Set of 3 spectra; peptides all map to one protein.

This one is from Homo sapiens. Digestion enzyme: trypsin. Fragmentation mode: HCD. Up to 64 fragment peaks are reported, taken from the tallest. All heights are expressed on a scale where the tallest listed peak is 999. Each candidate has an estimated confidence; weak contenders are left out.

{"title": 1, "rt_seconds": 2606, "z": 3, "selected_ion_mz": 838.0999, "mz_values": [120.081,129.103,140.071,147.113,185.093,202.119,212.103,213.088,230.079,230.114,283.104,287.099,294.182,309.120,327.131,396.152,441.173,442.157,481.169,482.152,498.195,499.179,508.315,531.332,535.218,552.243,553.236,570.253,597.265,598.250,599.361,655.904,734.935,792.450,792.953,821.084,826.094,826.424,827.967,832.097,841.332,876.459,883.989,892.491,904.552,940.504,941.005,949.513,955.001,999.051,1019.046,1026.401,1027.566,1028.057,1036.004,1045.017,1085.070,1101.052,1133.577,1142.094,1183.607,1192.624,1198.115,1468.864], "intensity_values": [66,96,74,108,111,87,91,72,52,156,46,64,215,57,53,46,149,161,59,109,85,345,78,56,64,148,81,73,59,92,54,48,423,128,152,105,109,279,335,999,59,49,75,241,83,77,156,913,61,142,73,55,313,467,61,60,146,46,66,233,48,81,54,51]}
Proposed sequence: QTNN[Deamidated]GVNEADGTIHRPISVTLFK
Posterior probability: 0.98
Other contenders: nothing close
Ion assignments: 120.081 imm F, 129.103 y1-H2O, 147.113 y1, 202.119 a2, 212.103 b2-H2O, 213.088 b2-NH3, 230.079 int NN[Deamidated], 230.114 b2, 287.099 int NN[Deamidated]G, 294.182 y2, 327.131 b3-NH3, 441.173 b4-H2O, 442.157 b4-NH3, 498.195 b5-H2O, 499.179 b5-NH3, 508.315 y4, 597.265 b6-H2O, 598.250 b6-NH3, 599.361 y10^2, 655.904 y11^2, 734.935 y13^2, 792.450 y14^2, 792.953 y14^2 iso1, 827.967 y15^2, 832.097 p-H2O^3, 841.332 b8-NH3, 892.491 y16^2, 904.552 y8, 940.504 y17-H2O^2, 941.005 y17-NH3^2, 949.513 y17^2, 999.051 y18^2, 1019.046 y19-NH3^2, 1027.566 y19^2, 1085.070 y20^2, 1101.052 b21-H2O^2, 1133.577 y21-NH3^2, 1142.094 y21^2, 1192.624 y22^2, 1468.864 y13

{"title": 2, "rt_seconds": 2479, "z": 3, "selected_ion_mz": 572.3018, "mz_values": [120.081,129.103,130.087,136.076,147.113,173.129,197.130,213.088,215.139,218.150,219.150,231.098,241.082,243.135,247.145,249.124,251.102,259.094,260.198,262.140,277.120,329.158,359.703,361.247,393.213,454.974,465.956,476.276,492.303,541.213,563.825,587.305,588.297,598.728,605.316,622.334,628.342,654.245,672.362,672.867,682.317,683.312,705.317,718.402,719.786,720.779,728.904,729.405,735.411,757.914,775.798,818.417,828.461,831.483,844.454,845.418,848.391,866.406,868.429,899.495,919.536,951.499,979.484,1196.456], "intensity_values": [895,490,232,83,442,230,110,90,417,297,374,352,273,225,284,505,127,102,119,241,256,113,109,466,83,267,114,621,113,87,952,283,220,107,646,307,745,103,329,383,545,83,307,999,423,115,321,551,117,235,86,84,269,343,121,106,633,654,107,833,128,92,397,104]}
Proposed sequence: EELGRDPSLLEN[Deamidated]TLK
Posterior probability: 0.99
Other contenders: nothing close
Ion assignments: 129.103 y1-H2O, 130.087 y1-NH3, 147.113 y1, 231.098 a2, 241.082 b2-H2O, 259.094 b2, 260.198 y2, 329.158 int GRD, 359.703 y6^2, 361.247 y3, 476.276 y4, 587.305 y5-H2O, 588.297 y5-NH3, 605.316 y5, 672.362 y12^2, 672.867 y12^2 iso1, 682.317 b6-H2O, 683.312 b6-NH3, 718.402 y6, 728.904 y13^2, 729.405 y13^2 iso1, 831.483 y7, 866.406 b8-H2O, 979.484 b9-H2O

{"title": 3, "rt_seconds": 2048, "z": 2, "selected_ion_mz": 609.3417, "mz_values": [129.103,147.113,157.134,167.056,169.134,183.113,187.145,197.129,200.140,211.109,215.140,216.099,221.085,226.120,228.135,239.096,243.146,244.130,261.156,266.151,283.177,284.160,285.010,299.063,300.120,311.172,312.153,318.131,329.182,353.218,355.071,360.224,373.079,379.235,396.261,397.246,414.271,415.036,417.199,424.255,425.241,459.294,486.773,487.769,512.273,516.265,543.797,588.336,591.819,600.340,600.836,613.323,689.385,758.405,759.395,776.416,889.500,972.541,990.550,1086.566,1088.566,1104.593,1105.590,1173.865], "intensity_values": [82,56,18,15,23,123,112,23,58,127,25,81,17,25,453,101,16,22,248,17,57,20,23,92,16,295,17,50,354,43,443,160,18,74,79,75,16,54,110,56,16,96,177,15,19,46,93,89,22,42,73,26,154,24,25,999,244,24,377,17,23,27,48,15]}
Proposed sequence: LNTISTEVVNK
Posterior probability: 0.99
Other contenders: nothing close
Ion assignments: 129.103 y1-H2O, 147.113 y1, 187.145 int TI-CO, 197.129 int TI-H2O, 200.140 a2, 211.109 b2-NH3, 215.140 int TI, 216.099 int NT, 228.135 b2, 243.146 y2-H2O, 244.130 y2-NH3, 261.156 y2, 300.120 int STE-H2O, 311.172 b3-H2O, 312.153 b3-NH3, 318.131 int STE, 329.182 b3, 360.224 y3, 417.199 int STEV, 424.255 b4-H2O, 425.241 b4-NH3, 459.294 y4, 486.773 y9-H2O^2, 512.273 b5-NH3, 543.797 y10-H2O^2, 588.336 y5, 600.340 p-H2O^2, 613.323 b6-NH3, 689.385 y6, 758.405 y7-H2O, 759.395 b7, 776.416 y7, 889.500 y8, 972.541 y9-H2O, 990.550 y9, 1104.593 y10

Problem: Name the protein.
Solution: Spermatogenesis-associated protein 1 (SPATA1, Q5VX52).

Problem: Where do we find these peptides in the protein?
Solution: LNTISTEVVNK (52-62), QTNNGVNEADGTIHRPISVTLFK (157-179), EELGRDPSLLENTLK (180-194).

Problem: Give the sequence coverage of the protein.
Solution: The covered part amounts to 49 of 459 residues (11%).